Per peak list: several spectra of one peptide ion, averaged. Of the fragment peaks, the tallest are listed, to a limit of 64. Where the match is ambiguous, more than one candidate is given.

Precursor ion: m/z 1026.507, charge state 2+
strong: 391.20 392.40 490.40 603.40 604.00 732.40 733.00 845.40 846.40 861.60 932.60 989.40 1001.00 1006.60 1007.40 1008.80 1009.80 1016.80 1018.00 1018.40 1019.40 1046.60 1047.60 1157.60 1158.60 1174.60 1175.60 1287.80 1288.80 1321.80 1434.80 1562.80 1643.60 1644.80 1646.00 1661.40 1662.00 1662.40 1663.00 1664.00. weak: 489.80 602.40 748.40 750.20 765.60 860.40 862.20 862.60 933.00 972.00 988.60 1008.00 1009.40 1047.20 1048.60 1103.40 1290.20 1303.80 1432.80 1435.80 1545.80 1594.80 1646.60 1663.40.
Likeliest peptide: LNTEC[+57.0215]FLQNSLELVSER (99%)
Calculated monoisotopic mass: 2050.9994 Da
Intensity explained: 53%
Ions assigned: 391.20 [y_3]; 490.40 [y_4]; 603.40 [y_5]; 732.40 [y_6]; 845.40 [y_7]; 932.60 [y_8]; 1046.60 [y_9]; 1174.60 [y_10]; 1287.80 [y_11]; 1434.80 [y_12]; 1594.80 [y_13]; 1006.60 [b_8]; 1562.80 [b_13]; 1662.00 [b_14]; 1157.60 [y_10-NH3]; 748.40 [b_6-NH3]; 860.40 [b_7-H2O]; 988.60 [b_8-H2O]; 989.40 [b_8-NH3]; 1545.80 [b_13-NH3]; 1644.80 [b_14-NH3]; 1018.40 [precursor-NH3++]; 392.40 [y_3 M+1]; 1007.40 [b_8 M+1]; 1175.60 [y_10 M+1]; 1288.80 [y_11 M+1]; 1435.80 [y_12 M+1]; 1646.00 [b_14-NH3 M+1]

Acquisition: Taxon: Danio rerio. Fragmentation was carried out by CID. Fragment masses are of low resolution, good to about 0.5 m/z.